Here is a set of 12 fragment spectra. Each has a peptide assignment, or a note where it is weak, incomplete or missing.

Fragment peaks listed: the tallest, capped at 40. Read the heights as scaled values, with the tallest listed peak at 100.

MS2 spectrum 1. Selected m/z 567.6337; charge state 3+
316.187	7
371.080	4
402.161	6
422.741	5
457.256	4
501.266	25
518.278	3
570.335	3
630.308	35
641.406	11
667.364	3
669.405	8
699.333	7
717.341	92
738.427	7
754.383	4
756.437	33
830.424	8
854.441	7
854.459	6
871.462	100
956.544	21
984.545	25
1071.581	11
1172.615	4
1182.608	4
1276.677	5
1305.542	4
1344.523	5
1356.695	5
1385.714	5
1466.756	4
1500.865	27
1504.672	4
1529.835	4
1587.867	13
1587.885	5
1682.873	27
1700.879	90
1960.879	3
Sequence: HPPIPITDLADNIER
Certainty: favoured
Marked peaks: 717.341 [y6], 830.424 [y7], 1466.756 [y13], 756.437 [b7], 871.462 [b8], 984.545 [b9], 699.333 [y6-H2O], 738.427 [b7-H2O], 956.544 [a9], 1700.879 [parent]

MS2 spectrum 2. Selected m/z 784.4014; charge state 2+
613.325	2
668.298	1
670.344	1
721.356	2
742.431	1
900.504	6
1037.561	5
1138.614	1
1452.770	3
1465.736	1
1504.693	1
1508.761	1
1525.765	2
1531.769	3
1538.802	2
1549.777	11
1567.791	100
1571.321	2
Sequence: DLNSTHGTFLGHIR
Certainty: probable
Monoisotopic mass: 1566.7903 Da | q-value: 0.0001 | Residues whose order the peaks leave open: G7-T8, F9-R14
Marked peaks: 742.431 [y6], 900.504 [y8], 1037.561 [y9], 1138.614 [y10], 613.325 [y11²⁺], 670.344 [y12²⁺], 1452.770 [y13], 668.298 [b6], 1567.791 [parent]

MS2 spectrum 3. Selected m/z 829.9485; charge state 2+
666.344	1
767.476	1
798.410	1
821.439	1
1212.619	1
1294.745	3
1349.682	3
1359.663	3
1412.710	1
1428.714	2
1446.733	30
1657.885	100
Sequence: LVPHNYGLVLYENK
Certainty: probable
Monoisotopic mass: 1657.8828 Da | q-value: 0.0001 | Residues whose order the peaks leave open: L1-V2, N5-V9, L10-K14
Marked peaks: 666.344 [y5], 1212.619 [y10], 1349.682 [y11], 1446.733 [y12], 1428.714 [y12-H2O], 821.439 [parent-NH3²⁺]

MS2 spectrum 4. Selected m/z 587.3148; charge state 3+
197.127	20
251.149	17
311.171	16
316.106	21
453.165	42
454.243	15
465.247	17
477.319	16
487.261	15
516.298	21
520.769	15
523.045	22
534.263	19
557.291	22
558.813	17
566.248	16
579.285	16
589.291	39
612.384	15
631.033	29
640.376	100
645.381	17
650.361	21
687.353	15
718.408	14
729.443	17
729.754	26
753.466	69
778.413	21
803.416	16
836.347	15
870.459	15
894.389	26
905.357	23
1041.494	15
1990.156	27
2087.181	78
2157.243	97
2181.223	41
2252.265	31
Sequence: LHLIYLINDVLHHC[Carbamidomethyl]
Certainty: secure
Monoisotopic mass: 1758.9239 Da | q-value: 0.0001 | Residues whose order the peaks leave open: L1-H2, N8-V10, H13-C14
Marked peaks: 316.106 [y2], 453.165 [y3], 566.248 [y4], 894.389 [y7], 251.149 [b2], 477.319 [b4], 640.376 [b5], 753.466 [b6], 645.381 [b11-H2O²⁺], 612.384 [a5], 465.247 [int. DVLH]

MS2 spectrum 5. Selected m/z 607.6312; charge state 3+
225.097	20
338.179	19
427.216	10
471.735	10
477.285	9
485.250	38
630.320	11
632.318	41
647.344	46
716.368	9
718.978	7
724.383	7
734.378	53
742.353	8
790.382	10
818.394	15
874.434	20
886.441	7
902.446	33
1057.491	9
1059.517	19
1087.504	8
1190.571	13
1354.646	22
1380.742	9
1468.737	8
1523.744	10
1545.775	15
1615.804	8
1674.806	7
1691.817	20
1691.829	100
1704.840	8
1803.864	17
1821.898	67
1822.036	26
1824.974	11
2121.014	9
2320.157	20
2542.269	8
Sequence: SHIFFWT[Dehydrated]WSGNSLTR
Certainty: favoured
Marked peaks: 647.344 [y6], 734.378 [y7], 742.353 [y12²⁺], 225.097 [b2], 338.179 [b3], 485.250 [b4], 632.318 [b5], 818.394 [b6], 1087.504 [b8], 630.320 [y6-NH3], 716.368 [y7-H2O], 902.446 [y8-H2O], 790.382 [y13-NH3²⁺], 1059.517 [a8]

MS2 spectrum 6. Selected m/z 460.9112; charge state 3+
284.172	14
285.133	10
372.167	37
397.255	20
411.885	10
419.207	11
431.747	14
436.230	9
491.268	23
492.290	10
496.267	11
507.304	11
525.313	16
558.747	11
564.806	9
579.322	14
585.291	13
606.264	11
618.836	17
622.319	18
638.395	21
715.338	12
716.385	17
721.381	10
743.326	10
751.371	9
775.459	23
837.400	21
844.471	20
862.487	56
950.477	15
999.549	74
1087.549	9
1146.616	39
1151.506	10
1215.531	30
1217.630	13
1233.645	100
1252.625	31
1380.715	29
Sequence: FTYHGHLQIHK
Certainty: secure
Monoisotopic mass: 1379.7099 Da | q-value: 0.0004 | Residues whose order the peaks leave open: T2-G5, H10-K11
Marked peaks: 284.172 [y2], 397.255 [y3], 525.313 [y4], 638.395 [y5], 775.459 [y6], 1233.645 [y10], 411.885 [y10³⁺], 606.264 [b5], 743.326 [b6], 372.167 [b6²⁺], 507.304 [y4-H2O], 1380.715 [parent], 436.230 [int. GHLQ], 492.290 [int. HLQI]

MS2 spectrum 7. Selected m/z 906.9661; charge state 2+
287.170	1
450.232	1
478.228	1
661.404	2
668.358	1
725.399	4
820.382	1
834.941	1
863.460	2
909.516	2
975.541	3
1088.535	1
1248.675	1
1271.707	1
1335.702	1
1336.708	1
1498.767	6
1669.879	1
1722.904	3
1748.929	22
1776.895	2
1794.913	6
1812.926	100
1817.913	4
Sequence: GSGIYSSSVLHGM[Oxidation]VFKK
Certainty: probable
Monoisotopic mass: 1811.9240 Da | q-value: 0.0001 | Residues whose order the peaks leave open: G1-S2, G3-I4, S7-V9, L10-H11, G12-K17
Marked peaks: 725.399 [y6], 975.541 [y8], 1248.675 [y11], 1335.702 [y12], 668.358 [y12²⁺], 1498.767 [y13], 834.941 [y15²⁺], 478.228 [b5], 1088.535 [b11], 661.404 [y6-CH4SO], 1271.707 [y12-CH4SO], 820.382 [b9-H2O], 450.232 [a5], 1812.926 [parent], 1336.708 [y12 M+1]

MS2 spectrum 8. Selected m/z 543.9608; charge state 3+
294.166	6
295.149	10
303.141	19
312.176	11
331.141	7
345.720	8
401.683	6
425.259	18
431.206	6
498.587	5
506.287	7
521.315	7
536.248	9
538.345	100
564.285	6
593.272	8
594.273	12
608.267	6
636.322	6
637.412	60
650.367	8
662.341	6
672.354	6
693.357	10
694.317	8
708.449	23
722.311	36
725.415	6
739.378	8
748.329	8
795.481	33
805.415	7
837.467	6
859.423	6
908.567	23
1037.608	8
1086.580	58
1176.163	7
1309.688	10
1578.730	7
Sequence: GGS[Dehydrated]FVYELSAVLIHR
Certainty: probable
Monoisotopic mass: 1628.8675 Da | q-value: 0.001 | Residues whose order the peaks leave open: G1-F4, V5-Y6, H14-R15
Marked peaks: 312.176 [y2], 425.259 [y3], 538.345 [y4], 637.412 [y5], 708.449 [y6], 795.481 [y7], 908.567 [y8], 1037.608 [y9], 650.367 [y11²⁺], 331.141 [b4], 593.272 [b6], 722.311 [b7], 294.166 [y2-H2O], 295.149 [y2-NH3], 521.315 [y4-NH3], 694.317 [a7]

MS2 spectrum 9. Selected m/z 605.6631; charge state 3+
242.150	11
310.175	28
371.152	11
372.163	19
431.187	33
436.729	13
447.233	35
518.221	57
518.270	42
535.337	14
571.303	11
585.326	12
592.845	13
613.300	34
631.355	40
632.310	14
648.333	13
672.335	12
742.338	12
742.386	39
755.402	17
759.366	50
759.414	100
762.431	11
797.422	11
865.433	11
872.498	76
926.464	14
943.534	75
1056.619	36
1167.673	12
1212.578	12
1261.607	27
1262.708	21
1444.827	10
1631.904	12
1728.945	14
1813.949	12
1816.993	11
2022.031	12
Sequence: SPDAFIQLALQLAHYK
Certainty: secure
Monoisotopic mass: 1813.9727 Da | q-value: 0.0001 | Residues whose order the peaks leave open: S1-A4, Y15-K16
Marked peaks: 310.175 [y2], 447.233 [y3], 518.270 [y4], 631.355 [y5], 759.414 [y6], 872.498 [y7], 943.534 [y8], 1056.619 [y9], 592.845 [y10²⁺], 1444.827 [y12], 371.152 [b4], 518.221 [b5], 759.366 [b7], 742.386 [y6-NH3], 613.300 [b6-H2O], 742.338 [b7-NH3], 926.464 [b9-NH3], 242.150 [int. IQ], 372.163 [int. AHY], 672.335 [int. PDAFIQ]

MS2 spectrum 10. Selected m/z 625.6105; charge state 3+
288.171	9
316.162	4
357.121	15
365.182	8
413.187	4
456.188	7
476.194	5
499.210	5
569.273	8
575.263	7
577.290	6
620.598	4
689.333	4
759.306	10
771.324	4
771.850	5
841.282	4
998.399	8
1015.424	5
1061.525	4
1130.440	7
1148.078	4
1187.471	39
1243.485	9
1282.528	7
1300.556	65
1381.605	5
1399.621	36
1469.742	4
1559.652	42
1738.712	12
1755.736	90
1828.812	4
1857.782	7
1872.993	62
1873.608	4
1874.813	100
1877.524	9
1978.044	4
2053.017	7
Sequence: FS[Dehydrated]VC[Carbamidomethyl]VLGDQQHC[Carbamidomethyl]DEAK
Certainty: outside chance
Marked peaks: 759.306 [y6], 1015.424 [y8], 1130.440 [y9], 1187.471 [y10], 1300.556 [y11], 1399.621 [y12], 1559.652 [y13], 316.162 [b3], 476.194 [b4], 575.263 [b5], 998.399 [y8-NH3], 499.210 [y8-H2O²⁺], 1381.605 [y12-H2O], 771.324 [y13-H2O²⁺], 288.171 [a3], 1874.813 [parent]

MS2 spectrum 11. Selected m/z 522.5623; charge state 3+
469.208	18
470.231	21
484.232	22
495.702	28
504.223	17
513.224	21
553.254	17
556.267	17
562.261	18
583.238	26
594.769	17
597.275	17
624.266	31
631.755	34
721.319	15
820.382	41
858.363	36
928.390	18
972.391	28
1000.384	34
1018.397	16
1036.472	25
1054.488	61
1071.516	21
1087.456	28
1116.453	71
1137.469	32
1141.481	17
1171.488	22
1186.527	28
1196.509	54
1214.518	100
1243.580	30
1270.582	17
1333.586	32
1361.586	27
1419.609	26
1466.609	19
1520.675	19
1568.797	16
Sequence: VPHWYHFSC[Carbamidomethyl]FW
Certainty: secure
Monoisotopic mass: 1564.6710 Da | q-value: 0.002 | Residues whose order the peaks leave open: P2-H6
Marked peaks: 1466.609 [y10], 820.382 [b6], 484.232 [b7²⁺], 1054.488 [b8], 1214.518 [b9], 1361.586 [b10], 1036.472 [b8-H2O], 1196.509 [b9-H2O], 1186.527 [a9], 1333.586 [a10], 624.266 [int. HWYH], 721.319 [int. PHWYH]

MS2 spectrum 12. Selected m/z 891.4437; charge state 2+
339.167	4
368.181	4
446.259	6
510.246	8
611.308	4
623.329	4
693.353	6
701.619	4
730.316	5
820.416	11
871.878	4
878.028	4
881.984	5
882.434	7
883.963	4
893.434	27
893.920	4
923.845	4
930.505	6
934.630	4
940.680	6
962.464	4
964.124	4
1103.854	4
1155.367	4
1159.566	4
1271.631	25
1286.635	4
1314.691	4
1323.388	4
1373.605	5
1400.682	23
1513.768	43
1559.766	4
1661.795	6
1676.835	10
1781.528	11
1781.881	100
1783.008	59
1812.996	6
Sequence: WSVHIAMHPQVNIYS
Certainty: secure
Monoisotopic mass: 1780.8719 Da | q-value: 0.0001 | Residues whose order the peaks leave open: W1-H4, A6-H8, P9-V11
Marked peaks: 820.416 [y7], 1159.566 [y10], 510.246 [b4], 623.329 [b5], 962.464 [b8], 1286.635 [b11], 1400.682 [b12], 1513.768 [b13], 1676.835 [b14], 882.434 [parent-H2O²⁺], 1781.881 [parent]

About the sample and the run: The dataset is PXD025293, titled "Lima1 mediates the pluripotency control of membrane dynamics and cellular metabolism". The sample analysed here came from Mus musculus. The sample was digested using trypsin. Spectra from timsTOF Pro. Fragment m/z values are singly charged equivalents where a charge could be assigned, and as recorded otherwise.